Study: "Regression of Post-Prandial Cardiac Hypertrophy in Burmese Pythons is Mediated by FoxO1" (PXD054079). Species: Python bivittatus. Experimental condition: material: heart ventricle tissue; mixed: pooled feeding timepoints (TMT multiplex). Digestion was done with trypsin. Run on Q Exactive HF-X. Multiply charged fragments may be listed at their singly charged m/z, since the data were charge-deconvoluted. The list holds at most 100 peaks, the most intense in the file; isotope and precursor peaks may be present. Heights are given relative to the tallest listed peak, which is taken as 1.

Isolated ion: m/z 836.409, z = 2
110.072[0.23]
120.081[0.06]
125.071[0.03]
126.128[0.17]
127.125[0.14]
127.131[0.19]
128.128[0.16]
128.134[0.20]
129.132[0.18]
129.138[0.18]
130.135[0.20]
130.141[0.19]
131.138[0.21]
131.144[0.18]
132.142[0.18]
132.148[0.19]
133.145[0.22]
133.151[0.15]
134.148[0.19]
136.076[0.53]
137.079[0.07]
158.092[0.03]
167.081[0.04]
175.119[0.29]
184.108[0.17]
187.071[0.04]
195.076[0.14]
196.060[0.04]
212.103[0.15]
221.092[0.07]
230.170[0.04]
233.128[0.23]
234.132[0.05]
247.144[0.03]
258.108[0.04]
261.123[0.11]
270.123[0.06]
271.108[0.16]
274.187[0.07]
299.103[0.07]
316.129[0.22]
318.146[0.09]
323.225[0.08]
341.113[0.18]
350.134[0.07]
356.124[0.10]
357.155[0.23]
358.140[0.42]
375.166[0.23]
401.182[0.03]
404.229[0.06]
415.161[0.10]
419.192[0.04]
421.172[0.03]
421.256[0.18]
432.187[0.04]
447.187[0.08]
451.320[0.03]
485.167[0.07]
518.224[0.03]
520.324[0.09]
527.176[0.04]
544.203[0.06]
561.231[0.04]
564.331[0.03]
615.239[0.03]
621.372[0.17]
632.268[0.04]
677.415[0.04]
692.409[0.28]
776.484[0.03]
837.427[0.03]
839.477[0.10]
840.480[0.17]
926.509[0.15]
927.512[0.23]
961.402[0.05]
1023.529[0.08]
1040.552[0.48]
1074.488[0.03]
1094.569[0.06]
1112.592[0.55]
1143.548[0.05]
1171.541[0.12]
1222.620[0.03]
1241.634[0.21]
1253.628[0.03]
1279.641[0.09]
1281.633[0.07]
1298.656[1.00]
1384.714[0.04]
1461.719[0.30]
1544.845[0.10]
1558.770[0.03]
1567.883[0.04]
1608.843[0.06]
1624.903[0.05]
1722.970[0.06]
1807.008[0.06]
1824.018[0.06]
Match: NPYGEANSFATVFVR
Confidence: very high
PTMs: none; Matched intensity: 63%; Bond coverage: 13 of 14; Protein: Myomesin-3 (MYOM3, A0A9F2N3M7); Residues: 214-228; Protein's organism: Python bivittatus
Peak annotations:
imm Y: 136.076
y9+: 1040.552
b3-NH3+: 358.140
y1+: 175.119
y6+: 692.409
internal PY-CO: 233.128
b3-H2O+: 357.155
b3+: 375.166
reporter ion: 133.145
reporter ion: 131.138
reporter ion: 130.135
reporter ion: 128.134
reporter ion: 134.148
reporter ion: 127.131
reporter ion: 130.141
reporter ion: 132.148
reporter ion: 129.138
y3+: 421.256
reporter ion: 131.144
reporter ion: 129.132
reporter ion: 132.142
y5+: 621.372
a2+: 184.108
reporter ion: 126.128
reporter ion: 128.128
reporter ion: 133.151
b2+: 212.103
y8+: 926.509
reporter ion: 127.125
b2-NH3+: 195.076
internal PY: 261.123
y7+: 839.477
b4-NH3+: 415.161
internal PYG: 318.146
y4+: 520.324
y12-H2O+: 1279.641
y9-NH3+: 1023.529
internal PYGE: 447.187
y2+: 274.187
internal YG: 221.092
imm Y isotope: 137.079
internal YGE: 350.134
b5-NH3+: 544.203
y10-NH3+: 1094.569
y3-NH3+: 404.229
imm F: 120.081
internal PY-CO isotope: 234.132
internal GEA: 258.108
b4+: 432.187
internal GE: 187.071
b5+: 561.231
b6+: 632.268
y11-H2O+: 1222.620
internal PYGEA: 518.224
b6-NH3+: 615.239
y1-NH3+: 158.092
internal YGEA: 421.172
internal VF: 247.144